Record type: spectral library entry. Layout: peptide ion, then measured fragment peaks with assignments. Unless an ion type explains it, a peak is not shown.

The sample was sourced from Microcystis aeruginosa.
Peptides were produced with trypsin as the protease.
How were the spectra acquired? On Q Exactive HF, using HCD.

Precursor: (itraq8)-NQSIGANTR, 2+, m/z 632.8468
101.071	2	immonium Q
112.087	8	immonium R-NH3
157.109	1	y1-H2O+
158.092	11	y1-NH3+
175.119	21	y1+
243.109	1	internal GAN
258.156	100	y2-H2O+
305.209	2	cleaved tag
390.210	3	y3+
391.258	2	a1+
419.251	16	b1+
500.259	1	y5-H2O+
518.269	2	y5+
519.320	2	a2+
547.311	7	b2+
606.349	2	a3+
616.337	3	b3-H2O+
617.327	2	b3-NH3+
623.838	5	p-H2O++
624.342	6	p-NH3++
718.383	2	y7+
719.431	2	a4+
747.432	4	b4+
804.449	4	b5+
846.433	1	y8+
875.483	4	b6+
989.523	1	b7+
Posterior probability: 98%

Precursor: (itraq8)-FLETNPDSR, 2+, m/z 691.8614
102.055	6	immonium E
112.087	11	immonium R-NH3
157.107	5	y1-H2O+
158.092	26	y1-NH3+
175.119	100	y1+
176.124	5	y1+ isotope
245.125	7	y2-NH3+
262.151	79	y2+
305.209	29	cleaved tag
452.273	18	b1+
457.201	8	y4-NH3+
474.226	6	y4+
565.361	10	b2+
682.861	6	p-H2O++
683.356	7	p-NH3++
689.316	8	y6+
777.457	5	b4-H2O+
931.451	8	y8+
Posterior probability: 99%